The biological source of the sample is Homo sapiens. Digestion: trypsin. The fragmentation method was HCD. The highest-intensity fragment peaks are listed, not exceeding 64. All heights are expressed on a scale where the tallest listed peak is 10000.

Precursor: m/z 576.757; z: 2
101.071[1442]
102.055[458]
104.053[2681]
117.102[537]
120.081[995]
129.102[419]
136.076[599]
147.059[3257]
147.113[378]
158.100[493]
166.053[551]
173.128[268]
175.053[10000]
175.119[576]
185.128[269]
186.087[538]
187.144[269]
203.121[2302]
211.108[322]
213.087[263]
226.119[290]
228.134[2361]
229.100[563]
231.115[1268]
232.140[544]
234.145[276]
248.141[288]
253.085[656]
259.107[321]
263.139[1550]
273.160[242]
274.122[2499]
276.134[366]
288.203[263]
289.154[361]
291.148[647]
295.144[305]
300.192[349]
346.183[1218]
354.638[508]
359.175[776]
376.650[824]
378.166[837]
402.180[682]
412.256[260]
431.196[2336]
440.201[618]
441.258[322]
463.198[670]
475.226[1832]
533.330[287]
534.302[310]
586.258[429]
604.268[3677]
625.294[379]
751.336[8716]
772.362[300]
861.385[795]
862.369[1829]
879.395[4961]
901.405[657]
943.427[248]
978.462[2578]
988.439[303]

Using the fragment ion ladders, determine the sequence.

Precursor at m/z 576.757 and 2+, hence neutral mass 1151.499 Da.

In the y series, reading runs from the C-terminus and begins at water plus a proton (19.018):
y1 175.119: +156.101 = R
y2 232.140: +57.021 = G
y3 346.183: +114.043 = N
y4 475.226: +129.043 = E
y5 604.268: +129.042 = E
y6 751.336: +147.068 = F
y7 879.395: +128.059 = Q
y8 978.462: +99.067 = V
Interval from the last y ion to the full peptide (MH+): 174.04 = maybe S + S

In the b series, reading runs from the N-terminus and begins at a proton (1.007):
b 175.053: +174.046 = maybe S + S
b 274.122: +99.069 = V
b 402.180: +128.058 = Q

From these steps alone: {174.046}VQFEENGR.

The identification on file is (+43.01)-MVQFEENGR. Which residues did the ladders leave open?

Gap 174.046 -> (+43.01)-M (174.046)
Peptide mass: 1151.503 Da (calculated).

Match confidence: almost certain, 99%
Explained peaks: 101.071 (Imm-Q) | 102.055 (Imm-E) | 104.053 (Imm-M) | 120.081 (Imm-F) | 147.059 (a1) | 175.053 (b1) | 175.119 (y1) | 228.134 (int. VQ) | 232.140 (y2) | 248.141 (int. QF-CO) | 274.122 (b2) | 276.134 (int. QF) | 346.183 (y3) | 402.180 (b3) | 431.196 (y7-H2O 2+) | 440.201 (y7 2+) | 475.226 (y4) | 586.258 (y5-H2O) | 604.268 (y5) | 751.336 (y6) | 861.385 (y7-H2O) | 862.369 (y7-NH3) | 879.395 (y7) | 978.462 (y8)